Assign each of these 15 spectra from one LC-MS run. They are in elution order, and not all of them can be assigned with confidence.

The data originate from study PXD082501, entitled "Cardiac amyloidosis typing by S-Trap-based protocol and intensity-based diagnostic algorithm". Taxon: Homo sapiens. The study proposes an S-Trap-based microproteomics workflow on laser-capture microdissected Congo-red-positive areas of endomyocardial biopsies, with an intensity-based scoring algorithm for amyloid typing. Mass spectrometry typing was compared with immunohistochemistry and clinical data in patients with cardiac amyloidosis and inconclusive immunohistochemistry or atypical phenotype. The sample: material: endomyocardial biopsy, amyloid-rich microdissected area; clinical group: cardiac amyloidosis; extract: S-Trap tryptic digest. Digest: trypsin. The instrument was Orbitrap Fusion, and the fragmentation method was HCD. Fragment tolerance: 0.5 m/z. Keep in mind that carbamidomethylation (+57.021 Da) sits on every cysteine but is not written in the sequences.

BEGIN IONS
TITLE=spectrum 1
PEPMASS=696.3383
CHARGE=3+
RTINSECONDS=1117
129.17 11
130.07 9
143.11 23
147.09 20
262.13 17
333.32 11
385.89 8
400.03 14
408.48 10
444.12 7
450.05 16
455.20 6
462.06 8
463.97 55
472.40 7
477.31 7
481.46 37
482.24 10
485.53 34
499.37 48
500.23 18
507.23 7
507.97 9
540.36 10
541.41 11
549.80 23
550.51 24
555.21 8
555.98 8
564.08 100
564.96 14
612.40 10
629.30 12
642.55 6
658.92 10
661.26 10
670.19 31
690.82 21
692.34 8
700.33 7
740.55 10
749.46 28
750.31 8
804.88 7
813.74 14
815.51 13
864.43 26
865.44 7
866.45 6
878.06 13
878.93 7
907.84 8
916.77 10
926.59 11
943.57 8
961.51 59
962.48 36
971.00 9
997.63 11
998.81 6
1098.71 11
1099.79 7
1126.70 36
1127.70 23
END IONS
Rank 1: LK(me)QREEQAEPDGTEEADK
Confidence in the match: 0.70
Lower-ranked matches: LKQR(me)EEQAEPDGTEEADK 0.05
The fragments leave the site open.
Ion assignments (first sequence): y1 at 147.09, y2 at 262.13, y3 at 333.32, b6++ at 400.03, b7++ at 463.97, y9-H2O++ at 472.40, y9++ at 481.46, b8++ at 499.37, b4 at 540.36, b9++ at 564.08, b10++ at 612.40, y17+++ at 658.92, b11++ at 670.19, y6 at 692.34, b14++ at 813.74, y8 at 864.43, y8 M+1 at 865.44, b15++ at 878.06, y16++ at 916.77, b7 at 926.59, y9 at 961.51, y9 M+1 at 962.48, b17++ at 971.00, b8 at 997.63, b8 M+1 at 998.81, b9 at 1126.70, b9 M+1 at 1127.70

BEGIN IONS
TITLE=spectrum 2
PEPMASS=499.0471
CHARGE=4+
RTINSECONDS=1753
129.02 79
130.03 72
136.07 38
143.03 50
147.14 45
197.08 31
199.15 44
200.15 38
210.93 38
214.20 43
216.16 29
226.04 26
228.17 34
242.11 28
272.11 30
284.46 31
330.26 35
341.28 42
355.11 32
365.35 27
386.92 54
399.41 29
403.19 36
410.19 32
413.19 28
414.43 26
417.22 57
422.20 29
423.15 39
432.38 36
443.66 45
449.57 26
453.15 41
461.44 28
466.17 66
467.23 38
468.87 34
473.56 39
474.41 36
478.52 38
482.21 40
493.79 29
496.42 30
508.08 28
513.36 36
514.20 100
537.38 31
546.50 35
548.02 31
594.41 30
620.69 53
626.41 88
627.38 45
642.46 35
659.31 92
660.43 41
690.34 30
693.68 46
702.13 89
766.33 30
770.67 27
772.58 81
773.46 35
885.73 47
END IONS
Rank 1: VQLLHSQNTSLINQKK(me)K
Confidence in the match: 0.50
Lower-ranked matches: VQLLHSQNTSLINQK(me)KK 0.40
The fragments leave the site open.
Ion assignments (first sequence): y1 at 147.14, b2 at 228.17, y2-NH3 at 272.11, b3 at 341.28, y3-H2O at 399.41, y3 at 417.22, y9++ at 537.38, y10++ at 594.41, y5 at 659.31, y5 M+1 at 660.43, y12++ at 702.13, y13++ at 770.67, y6 at 772.58, y6 M+1 at 773.46, y7 at 885.73

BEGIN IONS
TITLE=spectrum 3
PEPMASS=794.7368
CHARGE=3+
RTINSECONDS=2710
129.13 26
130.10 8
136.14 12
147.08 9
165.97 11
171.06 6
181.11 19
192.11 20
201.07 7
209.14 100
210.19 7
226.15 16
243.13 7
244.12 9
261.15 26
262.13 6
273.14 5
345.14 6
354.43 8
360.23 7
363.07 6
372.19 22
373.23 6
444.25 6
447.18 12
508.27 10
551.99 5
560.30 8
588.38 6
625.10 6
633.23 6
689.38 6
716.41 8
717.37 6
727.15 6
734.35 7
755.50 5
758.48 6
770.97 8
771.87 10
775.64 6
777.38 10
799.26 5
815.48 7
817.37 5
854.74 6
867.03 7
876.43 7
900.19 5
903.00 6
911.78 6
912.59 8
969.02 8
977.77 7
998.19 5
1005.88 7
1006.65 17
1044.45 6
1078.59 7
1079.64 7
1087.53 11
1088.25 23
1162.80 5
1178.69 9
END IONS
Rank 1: AHYGGFTVQNEANK(me)YQISVNK
Confidence in the match: 0.80
Ion assignments: y1-H2O at 129.13, imm Y at 136.14, y1 at 147.08, a2 at 181.11, b2-NH3 at 192.11, b2 at 209.14, y2-H2O at 243.13, y2 at 261.15, y3 at 360.23, b3 at 372.19, b3 M+1 at 373.23, y4 at 447.18, y5 at 560.30, b6 at 633.23, b7 at 734.35, y13++ at 775.64, y19++ at 1087.53, y10 at 1178.69

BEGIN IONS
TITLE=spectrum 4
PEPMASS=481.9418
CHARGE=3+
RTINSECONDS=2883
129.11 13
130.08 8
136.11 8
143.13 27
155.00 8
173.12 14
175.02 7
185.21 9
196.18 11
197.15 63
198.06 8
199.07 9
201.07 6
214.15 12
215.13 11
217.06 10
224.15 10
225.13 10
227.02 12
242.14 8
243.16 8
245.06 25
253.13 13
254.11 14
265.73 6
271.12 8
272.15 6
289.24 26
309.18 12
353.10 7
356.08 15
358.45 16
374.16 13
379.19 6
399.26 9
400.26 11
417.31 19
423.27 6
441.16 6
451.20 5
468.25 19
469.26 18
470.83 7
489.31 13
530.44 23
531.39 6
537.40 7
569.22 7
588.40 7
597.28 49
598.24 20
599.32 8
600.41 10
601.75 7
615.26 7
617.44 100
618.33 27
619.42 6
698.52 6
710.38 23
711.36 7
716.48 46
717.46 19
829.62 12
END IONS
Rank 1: QLEDELVSLQK(me)K
Confidence in the match: 0.70
Lower-ranked matches: QLEDELVSLQKK(me) 0.20
The fragments leave the site open.
Ion assignments (first sequence): y1-H2O at 129.11, a2 at 214.15, b2-H2O at 224.15, b2-NH3 at 225.13, b2 at 242.14, y4++ at 265.73, y2 at 289.24, y5++ at 309.18, y3-H2O at 399.26, y3-NH3 at 400.26, y3 at 417.31, b4-H2O at 468.25, y8-H2O++ at 470.83, y4 at 530.44, y4 M+1 at 531.39, y9++ at 537.40, b5-H2O at 597.28, y5-NH3 at 600.41, b5 at 615.26, y5 at 617.44, y5 M+1 at 618.33, y6-H2O at 698.52, b6-H2O at 710.38, y6 at 716.48, y6 M+1 at 717.46, y7 at 829.62

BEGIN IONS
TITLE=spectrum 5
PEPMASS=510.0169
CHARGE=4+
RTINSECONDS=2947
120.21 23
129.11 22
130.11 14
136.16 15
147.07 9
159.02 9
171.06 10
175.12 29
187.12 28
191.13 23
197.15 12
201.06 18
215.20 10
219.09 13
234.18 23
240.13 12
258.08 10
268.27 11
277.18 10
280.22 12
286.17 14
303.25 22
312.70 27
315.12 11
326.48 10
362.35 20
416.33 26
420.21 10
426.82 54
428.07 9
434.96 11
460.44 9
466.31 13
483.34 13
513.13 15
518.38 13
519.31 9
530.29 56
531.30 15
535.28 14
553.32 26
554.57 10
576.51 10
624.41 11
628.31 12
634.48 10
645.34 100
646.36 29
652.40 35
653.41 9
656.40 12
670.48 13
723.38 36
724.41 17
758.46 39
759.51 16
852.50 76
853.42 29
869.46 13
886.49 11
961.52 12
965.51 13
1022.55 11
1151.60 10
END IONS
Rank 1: unassigned

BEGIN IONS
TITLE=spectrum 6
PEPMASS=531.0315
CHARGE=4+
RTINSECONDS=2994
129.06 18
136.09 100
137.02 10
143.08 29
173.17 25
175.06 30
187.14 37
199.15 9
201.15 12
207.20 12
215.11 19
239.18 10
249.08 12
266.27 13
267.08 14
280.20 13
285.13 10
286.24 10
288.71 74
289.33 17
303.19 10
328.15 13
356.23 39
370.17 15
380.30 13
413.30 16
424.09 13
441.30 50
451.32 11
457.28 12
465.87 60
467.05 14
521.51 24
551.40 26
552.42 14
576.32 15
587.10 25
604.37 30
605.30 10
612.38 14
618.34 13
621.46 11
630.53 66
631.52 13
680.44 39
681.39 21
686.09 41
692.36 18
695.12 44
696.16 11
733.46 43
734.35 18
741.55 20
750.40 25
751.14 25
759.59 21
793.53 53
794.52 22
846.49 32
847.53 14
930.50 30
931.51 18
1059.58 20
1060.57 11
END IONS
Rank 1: LK(me)NAYEESLEHLETFKR
Confidence in the match: 0.85
Ion assignments: imm Y at 136.09, y1 at 175.06, b2-NH3 at 239.18, y2-NH3 at 286.24, y2 at 303.19, a4 at 413.30, b4 at 441.30, y7++ at 465.87, y4 at 551.40, y9++ at 587.10, b5 at 604.37, b5 M+1 at 605.30, y10++ at 630.53, y5 at 680.44, y5 M+1 at 681.39, y11++ at 695.12, b6 at 733.46, b6 M+1 at 734.35, y12++ at 759.59, y6 at 793.53, y6 M+1 at 794.52, y7 at 930.50, y8 at 1059.58, y8 M+1 at 1060.57

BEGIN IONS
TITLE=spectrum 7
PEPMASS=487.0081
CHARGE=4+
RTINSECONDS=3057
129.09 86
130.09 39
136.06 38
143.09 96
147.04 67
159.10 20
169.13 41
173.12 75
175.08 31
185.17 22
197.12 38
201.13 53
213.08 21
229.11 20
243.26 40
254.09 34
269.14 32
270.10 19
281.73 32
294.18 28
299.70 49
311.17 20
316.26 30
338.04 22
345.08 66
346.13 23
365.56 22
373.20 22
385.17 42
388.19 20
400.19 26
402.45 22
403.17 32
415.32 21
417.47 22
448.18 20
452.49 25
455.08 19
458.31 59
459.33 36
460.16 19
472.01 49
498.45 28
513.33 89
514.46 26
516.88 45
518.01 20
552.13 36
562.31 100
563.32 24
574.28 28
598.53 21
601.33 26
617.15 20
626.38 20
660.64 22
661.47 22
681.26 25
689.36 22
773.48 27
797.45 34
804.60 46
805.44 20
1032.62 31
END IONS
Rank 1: GAEK(me)LLSSLDIDHNQYK
Confidence in the match: 0.20
Lower-ranked matches: GAE(me)KLLSSLDIDHNQYK 0.05
The fragments leave the site open.
Ion assignments (first sequence): b2 at 129.09, imm Y at 136.06, y1 at 147.04, y8+++ or y5++ at 345.08, b4 at 400.19, b5 at 513.33, b5 M+1 at 514.46, y8++ at 516.88, y4 at 552.13, y10++ at 617.15, b6 at 626.38, y11++ at 660.64, y5 at 689.36, y13++ at 773.48, y6 at 804.60, y6 M+1 at 805.44, y8 at 1032.62

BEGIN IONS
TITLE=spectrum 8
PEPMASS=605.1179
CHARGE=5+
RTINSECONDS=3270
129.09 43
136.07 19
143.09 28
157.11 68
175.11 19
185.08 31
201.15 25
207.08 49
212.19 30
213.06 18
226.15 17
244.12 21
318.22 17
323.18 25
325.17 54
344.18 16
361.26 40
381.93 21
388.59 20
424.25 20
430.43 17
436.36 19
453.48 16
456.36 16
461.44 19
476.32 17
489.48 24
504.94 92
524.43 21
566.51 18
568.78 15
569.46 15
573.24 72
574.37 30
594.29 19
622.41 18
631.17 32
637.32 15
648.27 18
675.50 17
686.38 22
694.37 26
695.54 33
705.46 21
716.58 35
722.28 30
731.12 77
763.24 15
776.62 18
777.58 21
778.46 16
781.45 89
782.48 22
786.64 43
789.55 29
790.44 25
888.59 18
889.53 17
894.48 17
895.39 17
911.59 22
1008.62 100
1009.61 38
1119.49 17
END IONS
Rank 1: ALQEAHQQALDDLQAEEDKVNTLTK(me)AK
Confidence in the match: 0.85
Ion assignments: y1-H2O at 129.09, a2 at 157.11, b2 at 185.08, y2-NH3 at 201.15, b4-H2O at 424.25, y4 at 461.44, b9++ at 489.48, y10++ at 566.51, y6 at 675.50, y12++ at 695.54, y13++ at 731.12, b14++ at 781.45, y7 at 789.55, y8 at 888.59

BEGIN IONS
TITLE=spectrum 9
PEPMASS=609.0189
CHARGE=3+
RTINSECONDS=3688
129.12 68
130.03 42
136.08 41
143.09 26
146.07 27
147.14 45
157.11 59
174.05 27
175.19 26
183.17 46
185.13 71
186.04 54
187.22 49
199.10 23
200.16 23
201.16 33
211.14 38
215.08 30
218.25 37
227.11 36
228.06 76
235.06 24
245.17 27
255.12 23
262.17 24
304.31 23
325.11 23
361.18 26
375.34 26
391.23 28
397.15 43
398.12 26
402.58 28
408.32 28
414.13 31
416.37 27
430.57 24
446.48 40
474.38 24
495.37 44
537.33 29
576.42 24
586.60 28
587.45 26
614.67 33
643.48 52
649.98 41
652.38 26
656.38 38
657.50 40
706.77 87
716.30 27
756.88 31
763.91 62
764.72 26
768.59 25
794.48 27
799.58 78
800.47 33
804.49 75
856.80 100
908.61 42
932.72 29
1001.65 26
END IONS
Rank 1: INADIAGRPLPVISW(kyn)AK
Confidence in the match: 0.90
Ion assignments: y1-H2O at 129.12, y1 at 147.14, a2 or y2-H2O at 200.16, y2 at 218.25, b2 at 228.06, y3-NH3 or y10+++ at 391.23, y3 at 408.32, b4 at 414.13, y4 at 495.37, y11++ at 614.67, y12++ at 649.98, y13++ at 706.77, y14++ at 763.91, b8-NH3 at 794.48, y15++ at 799.58, y7 at 804.49, y16++ at 856.80, b9 at 908.61

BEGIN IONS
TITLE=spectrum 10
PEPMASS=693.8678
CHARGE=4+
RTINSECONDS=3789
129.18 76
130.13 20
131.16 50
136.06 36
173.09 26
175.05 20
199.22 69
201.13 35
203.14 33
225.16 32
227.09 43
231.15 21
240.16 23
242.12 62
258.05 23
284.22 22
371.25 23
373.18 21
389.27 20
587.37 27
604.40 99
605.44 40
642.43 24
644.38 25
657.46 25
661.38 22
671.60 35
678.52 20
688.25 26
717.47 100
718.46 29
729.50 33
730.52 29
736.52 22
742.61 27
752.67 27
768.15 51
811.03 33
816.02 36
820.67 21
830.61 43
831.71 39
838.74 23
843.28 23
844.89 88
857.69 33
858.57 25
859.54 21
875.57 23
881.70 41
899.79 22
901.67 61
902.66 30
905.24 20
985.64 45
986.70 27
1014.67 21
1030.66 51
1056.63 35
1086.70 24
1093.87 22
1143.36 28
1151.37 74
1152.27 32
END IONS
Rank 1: LQTEN(deam)GELSRQLDEKEALISQLTR
Confidence in the match: 0.50
Lower-ranked matches: LQTENGELSRQ(deam)LDEKEALISQLTR 0.10
The fragments leave the site open.
Ion assignments (first sequence): y1 at 175.05, b2-NH3 at 225.16, b2 at 242.12, y3-H2O at 371.25, y3 at 389.27, b5 at 587.37, y5 at 604.40, y5 M+1 at 605.44, b6 at 644.38, y6 at 717.47, y6 M+1 at 718.46, y19+++ at 729.50, y20+++ at 768.15, y21+++ at 811.03, y7 at 830.61, y22+++ at 844.89, y8 at 901.67, y8 M+1 at 902.66, y9 at 1030.66, y19++ at 1093.87, y20++ at 1151.37

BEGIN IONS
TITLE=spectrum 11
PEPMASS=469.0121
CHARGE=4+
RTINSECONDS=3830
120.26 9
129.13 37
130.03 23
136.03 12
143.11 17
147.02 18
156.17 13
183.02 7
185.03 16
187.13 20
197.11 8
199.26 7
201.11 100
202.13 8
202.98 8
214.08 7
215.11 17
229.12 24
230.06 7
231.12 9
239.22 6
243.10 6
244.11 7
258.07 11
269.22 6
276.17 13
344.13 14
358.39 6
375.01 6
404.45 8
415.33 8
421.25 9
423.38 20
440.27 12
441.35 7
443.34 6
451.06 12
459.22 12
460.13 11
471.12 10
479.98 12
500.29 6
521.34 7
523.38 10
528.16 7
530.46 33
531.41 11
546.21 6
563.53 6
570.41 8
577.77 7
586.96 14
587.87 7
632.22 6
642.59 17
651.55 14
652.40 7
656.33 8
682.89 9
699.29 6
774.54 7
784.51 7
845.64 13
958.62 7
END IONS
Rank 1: DIDDLELTLAK(me)VEKEK
Confidence in the match: 0.85
Ion assignments: y1-H2O at 129.13, y1 at 147.02, a2 at 201.11, b2 at 229.12, y2 at 276.17, b3 at 344.13, y7++ at 423.38, b4 at 459.22, y8++ at 479.98, y9-H2O++ at 521.34, y9++ at 530.46, y10++ or y15+++ at 586.96, y5 at 632.22, y11++ at 651.55, y6 at 774.54, y7 at 845.64, y8 at 958.62

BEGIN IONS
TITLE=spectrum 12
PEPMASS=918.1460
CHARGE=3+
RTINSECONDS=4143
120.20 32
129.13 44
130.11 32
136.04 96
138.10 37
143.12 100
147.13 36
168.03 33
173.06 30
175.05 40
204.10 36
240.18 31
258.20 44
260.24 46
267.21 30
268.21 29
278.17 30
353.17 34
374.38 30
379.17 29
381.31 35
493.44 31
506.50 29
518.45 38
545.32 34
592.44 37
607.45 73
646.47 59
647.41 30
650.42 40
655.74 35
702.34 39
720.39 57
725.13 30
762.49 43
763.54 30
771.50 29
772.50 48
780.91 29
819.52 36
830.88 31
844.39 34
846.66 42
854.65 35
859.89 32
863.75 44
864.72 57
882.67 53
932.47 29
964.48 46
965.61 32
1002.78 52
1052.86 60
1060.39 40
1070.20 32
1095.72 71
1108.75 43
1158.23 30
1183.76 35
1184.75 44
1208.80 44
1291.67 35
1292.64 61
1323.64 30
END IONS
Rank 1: unassigned

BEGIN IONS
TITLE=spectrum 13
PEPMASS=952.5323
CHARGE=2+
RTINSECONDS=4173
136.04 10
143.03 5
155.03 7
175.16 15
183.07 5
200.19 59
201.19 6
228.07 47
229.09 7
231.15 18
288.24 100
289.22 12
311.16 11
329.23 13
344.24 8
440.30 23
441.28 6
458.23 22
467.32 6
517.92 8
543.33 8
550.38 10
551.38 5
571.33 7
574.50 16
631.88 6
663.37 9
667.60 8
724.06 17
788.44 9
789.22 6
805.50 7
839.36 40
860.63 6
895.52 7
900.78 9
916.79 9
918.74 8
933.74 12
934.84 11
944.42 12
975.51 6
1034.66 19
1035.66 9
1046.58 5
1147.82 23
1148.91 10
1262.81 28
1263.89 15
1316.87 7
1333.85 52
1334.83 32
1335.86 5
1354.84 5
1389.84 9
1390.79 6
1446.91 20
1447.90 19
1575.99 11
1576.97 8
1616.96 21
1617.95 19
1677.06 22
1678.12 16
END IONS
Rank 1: NITEIADLTQK(me)IFDLR
Confidence in the match: 0.90
Ion assignments: y1 at 175.16, a2 at 200.19, b2 at 228.07, y2 at 288.24, b3-H2O at 311.16, b3 at 329.23, b4-H2O at 440.30, b4 at 458.23, y8++ at 517.92, a5 at 543.33, y4 at 550.38, b5 at 571.33, y9++ at 574.50, y10++ at 631.88, y5 at 663.37, y11++ at 667.60, y12++ at 724.06, y13++ or y6-NH3 at 788.44, y6 at 805.50, y14++ at 839.36, y15++ at 895.52, y7 at 933.74, precursor-NH3++ at 944.42, y8 at 1034.66, y8 M+1 at 1035.66, y9 at 1147.82, y9 M+1 at 1148.91, y10 at 1262.81, y10 M+1 at 1263.89, y11-NH3 at 1316.87, y11 at 1333.85, y11 M+1 at 1334.83, b12 at 1354.84, y12 at 1446.91, y12 M+1 at 1447.90, y13 at 1575.99, y13 M+1 at 1576.97, b14 at 1616.96, b14 M+1 at 1617.95, y14 at 1677.06, y14 M+1 at 1678.12

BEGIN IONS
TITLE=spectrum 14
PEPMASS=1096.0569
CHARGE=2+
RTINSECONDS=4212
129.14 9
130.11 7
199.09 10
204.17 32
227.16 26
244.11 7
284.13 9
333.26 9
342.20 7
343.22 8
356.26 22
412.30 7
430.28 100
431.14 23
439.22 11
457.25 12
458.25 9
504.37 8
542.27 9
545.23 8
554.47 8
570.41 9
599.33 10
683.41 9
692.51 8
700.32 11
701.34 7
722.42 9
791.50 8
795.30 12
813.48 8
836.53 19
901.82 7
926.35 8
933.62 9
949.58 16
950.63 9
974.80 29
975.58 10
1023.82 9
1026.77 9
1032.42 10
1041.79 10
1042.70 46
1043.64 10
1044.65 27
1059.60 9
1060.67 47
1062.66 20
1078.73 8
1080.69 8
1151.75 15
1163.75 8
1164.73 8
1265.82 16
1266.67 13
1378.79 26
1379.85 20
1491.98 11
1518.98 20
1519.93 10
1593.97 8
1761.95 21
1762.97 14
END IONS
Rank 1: GADPEETILNAFK(me)VFDPEGK
Confidence in the match: 0.90
Ion assignments: b2 at 129.14, y2 at 204.17, b3 at 244.11, y3 at 333.26, y4-H2O at 412.30, y4 at 430.28, y4 M+1 at 431.14, y5 at 545.23, b6 at 599.33, y6 at 692.51, b7 at 700.32, y7 at 791.50, b8-H2O at 795.30, b8 at 813.48, y8 at 933.62, y17++ at 974.80, y18++ at 1032.42, y9-H2O at 1062.66, y9 at 1080.69, y10 at 1151.75, y11 at 1265.82, y11 M+1 at 1266.67, y12 at 1378.79, y12 M+1 at 1379.85, y13 at 1491.98, b16 at 1761.95, b16 M+1 at 1762.97

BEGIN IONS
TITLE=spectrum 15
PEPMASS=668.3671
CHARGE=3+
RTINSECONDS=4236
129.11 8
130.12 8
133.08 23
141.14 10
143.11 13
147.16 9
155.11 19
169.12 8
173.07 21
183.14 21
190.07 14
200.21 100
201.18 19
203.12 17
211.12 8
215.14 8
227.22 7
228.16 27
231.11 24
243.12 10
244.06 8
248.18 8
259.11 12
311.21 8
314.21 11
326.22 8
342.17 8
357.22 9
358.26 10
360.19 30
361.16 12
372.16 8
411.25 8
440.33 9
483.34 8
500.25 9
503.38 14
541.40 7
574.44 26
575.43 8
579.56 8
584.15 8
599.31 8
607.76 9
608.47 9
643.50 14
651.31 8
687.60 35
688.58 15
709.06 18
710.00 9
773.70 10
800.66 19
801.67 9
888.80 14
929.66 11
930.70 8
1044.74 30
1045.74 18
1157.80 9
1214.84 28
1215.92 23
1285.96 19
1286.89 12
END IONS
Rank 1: NLTEEMAGLDEIIAK(me)LTK
Confidence in the match: 0.90
Ion assignments: y1-H2O at 129.11, y1 at 147.16, a2 at 200.21, b2-NH3 at 211.12, b2 at 228.16, y2 at 248.18, b3-H2O at 311.21, b4-H2O at 440.33, y4 at 503.38, y5 at 574.44, y5 M+1 at 575.43, y10++ at 579.56, y12++ at 643.50, y6 at 687.60, y6 M+1 at 688.58, y13++ at 709.06, y14++ at 773.70, y7 at 800.66, y7 M+1 at 801.67, y16++ at 888.80, y8 at 929.66, y8 M+1 at 930.70, y9 at 1044.74, y9 M+1 at 1045.74, y10 at 1157.80, y11 at 1214.84, y11 M+1 at 1215.92, y12 at 1285.96, y12 M+1 at 1286.89